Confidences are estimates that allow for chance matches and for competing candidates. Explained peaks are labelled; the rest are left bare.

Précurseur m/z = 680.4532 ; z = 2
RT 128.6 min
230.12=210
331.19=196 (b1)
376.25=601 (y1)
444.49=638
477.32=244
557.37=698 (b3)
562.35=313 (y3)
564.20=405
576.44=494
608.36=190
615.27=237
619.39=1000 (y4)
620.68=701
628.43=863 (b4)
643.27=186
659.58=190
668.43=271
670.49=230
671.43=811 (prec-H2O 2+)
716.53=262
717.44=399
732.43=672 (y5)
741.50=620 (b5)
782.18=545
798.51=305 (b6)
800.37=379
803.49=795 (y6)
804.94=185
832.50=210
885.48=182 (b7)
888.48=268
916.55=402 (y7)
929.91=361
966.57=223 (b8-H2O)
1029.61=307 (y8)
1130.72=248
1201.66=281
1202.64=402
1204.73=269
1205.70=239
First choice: [TMT6plex]-TLLALGSVK[TMT6plex]
Confidence in the match: 99%
Other candidates: -
Molecular formula: C57[13C]8H116N12[15N]2O16 | Calculated monoisotopic mass: 1358.8903 Da | Mass error: +1.2 ppm | Matched intensity: 50% | Taxon: Homo sapiens | Measured neutral mass: 1358.892 Da | Residues the ladder does not order: none

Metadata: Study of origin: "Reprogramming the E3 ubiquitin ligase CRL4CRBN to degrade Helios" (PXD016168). The sample originates from Homo sapiens. Sample conditions: run type: fraction series; strain: Jurkat; material: cells; health: T-cell acute lymphoblastic leukemia cell line; time: 4 hours; tmt channels: vehicle (DMSO) x3, ALV1 1 µM, ALV2 1 µM; fraction: 6. The protease used was trypsin. Fragmentation by CID; spectra measured on Orbitrap Fusion Lumos. Expect fragment mass errors of up to 0.5 m/z.